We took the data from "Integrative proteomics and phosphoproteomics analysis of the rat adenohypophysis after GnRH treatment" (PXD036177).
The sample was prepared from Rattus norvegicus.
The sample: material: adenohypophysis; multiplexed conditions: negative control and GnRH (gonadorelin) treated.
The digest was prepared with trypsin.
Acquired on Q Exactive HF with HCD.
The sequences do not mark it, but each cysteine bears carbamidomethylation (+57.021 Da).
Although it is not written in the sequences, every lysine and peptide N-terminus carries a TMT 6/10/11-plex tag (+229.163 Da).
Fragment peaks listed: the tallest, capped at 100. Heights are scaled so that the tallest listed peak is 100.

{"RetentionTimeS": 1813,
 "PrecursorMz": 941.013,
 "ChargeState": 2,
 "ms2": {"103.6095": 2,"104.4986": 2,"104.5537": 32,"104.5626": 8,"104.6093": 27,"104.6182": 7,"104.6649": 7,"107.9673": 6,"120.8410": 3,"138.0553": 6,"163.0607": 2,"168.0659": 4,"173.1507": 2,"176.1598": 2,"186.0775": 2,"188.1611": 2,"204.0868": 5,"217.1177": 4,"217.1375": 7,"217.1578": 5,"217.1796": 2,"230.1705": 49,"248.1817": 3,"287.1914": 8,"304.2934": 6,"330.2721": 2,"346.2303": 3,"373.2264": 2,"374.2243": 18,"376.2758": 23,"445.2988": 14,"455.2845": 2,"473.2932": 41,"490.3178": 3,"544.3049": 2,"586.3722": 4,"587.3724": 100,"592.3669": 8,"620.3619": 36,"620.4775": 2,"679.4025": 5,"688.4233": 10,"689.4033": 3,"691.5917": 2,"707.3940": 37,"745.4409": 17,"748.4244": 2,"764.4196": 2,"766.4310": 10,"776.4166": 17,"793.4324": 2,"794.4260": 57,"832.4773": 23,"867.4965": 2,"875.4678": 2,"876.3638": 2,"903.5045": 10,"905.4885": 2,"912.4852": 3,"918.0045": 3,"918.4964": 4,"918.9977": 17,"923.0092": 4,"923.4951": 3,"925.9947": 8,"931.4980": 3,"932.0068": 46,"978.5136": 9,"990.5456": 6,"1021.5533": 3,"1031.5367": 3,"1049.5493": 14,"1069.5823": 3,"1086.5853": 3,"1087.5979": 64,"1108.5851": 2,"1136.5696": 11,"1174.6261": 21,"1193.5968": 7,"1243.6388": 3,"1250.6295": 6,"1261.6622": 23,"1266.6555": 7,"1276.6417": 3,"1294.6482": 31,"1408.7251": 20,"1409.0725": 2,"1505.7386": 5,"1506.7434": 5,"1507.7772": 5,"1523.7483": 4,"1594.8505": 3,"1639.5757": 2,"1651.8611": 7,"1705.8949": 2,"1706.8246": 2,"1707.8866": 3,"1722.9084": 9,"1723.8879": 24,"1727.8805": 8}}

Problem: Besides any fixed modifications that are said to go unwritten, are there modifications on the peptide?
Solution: None.

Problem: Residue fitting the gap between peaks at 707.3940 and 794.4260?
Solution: Here the gap is 87.0320, a match for serine (S) with its residue mass of 87.0320.

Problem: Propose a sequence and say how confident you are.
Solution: GSVFSSPSASGTPNK, probability 99%

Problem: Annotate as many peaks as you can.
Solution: tag ion (230.1705) | b1 (287.1914) | a2 (346.2303) | b2 (374.2243) | y1 (376.2758) | a3 (445.2988) | b3-H2O (455.2845) | b3 (473.2932) | y2 (490.3178) | y9^2 (544.3049) | y3 (587.3724) | a4 (592.3669) | b4 (620.3619) | a5 (679.4025) | y4 (688.4233) | b5 (707.3940) | y5 (745.4409) | a6 (766.4310) | b6-H2O (776.4166) | b6 (794.4260) | y6 (832.4773) | y7 (903.5045) | precursor-H2O^2 (932.0068) | b8 (978.5136) | y8 (990.5456) | a9 (1021.5533) | b9-H2O (1031.5367) | b9 (1049.5493) | y9-H2O (1069.5823) | y9 (1087.5979) | a10 (1108.5851) | b10 (1136.5696) | y10 (1174.6261) | b11 (1193.5968) | y11-H2O (1243.6388) | y11 (1261.6622) | a12 (1266.6555) | b12-H2O (1276.6417) | b12 (1294.6482) | y12 (1408.7251) | b14 (1505.7386) | b14 iso1 (1506.7434) | y13 (1507.7772) | y14 (1594.8505)

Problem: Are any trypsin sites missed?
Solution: There are none.